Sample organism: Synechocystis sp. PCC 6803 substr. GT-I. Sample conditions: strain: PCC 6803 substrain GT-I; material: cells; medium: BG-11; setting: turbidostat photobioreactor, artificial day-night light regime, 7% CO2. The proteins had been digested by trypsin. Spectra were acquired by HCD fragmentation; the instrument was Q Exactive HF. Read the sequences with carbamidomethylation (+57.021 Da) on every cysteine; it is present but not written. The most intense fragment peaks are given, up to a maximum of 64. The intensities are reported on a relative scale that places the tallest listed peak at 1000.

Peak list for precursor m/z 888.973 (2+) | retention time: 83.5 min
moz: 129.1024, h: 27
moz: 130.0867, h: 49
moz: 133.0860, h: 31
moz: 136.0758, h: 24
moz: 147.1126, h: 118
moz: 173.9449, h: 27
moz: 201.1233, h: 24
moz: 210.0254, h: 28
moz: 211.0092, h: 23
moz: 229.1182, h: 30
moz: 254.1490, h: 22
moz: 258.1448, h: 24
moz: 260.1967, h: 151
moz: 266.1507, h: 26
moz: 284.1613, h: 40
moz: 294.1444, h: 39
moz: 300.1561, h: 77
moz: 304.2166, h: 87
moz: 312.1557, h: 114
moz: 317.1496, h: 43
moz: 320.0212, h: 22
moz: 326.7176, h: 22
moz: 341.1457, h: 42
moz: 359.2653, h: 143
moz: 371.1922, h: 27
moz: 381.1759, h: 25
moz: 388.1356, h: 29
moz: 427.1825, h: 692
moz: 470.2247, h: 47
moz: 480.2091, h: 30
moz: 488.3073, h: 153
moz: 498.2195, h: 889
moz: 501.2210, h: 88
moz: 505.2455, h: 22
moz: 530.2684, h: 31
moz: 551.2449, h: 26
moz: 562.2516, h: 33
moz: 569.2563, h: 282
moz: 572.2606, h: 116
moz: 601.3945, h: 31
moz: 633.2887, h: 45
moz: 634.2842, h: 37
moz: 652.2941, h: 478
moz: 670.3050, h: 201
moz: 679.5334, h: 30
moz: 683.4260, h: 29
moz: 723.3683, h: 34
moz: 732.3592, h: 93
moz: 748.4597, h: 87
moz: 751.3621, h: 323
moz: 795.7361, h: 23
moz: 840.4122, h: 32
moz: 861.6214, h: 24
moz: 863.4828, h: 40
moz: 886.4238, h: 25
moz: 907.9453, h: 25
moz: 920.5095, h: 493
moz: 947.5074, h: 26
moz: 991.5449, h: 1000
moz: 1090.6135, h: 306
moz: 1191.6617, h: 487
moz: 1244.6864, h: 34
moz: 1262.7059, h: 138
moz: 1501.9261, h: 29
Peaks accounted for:
mz,ion
147.1126,y1
260.1967,y2
359.2653,y3
488.3073,y4
601.3945,y5
748.4597,y6
863.4828,y7
920.5095,y8
991.5449,y9
1090.6135,y10
1191.6617,y11
1262.7059,y12
129.1024,y1-H2O
130.0867,y1-NH3
1244.6864,y12-H2O
312.1557,b3-NH3
427.1825,b4-NH3
498.2195,b5-NH3
569.2563,b6-NH3
670.3050,b7-NH3
840.4122,b9-NH3
201.1233,int SI
229.1182,int ID
300.1561,int IDA
371.1922,int IDAA
Candidate peptides:
  QSIDAATVAGDFLEVLK 99%
Mods: none
Molecular formula: C79H129N19O27
Monoisotopic mass: 1775.9305 Da
Explained intensity: 72%
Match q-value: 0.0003
Source protein: Sll0887 protein (sll0887, Q55361)
Location: 400-416
Taxon: Synechocystis sp.
Measured neutral mass: 1775.931 Da
Residues the ladder does not order: Q1-A5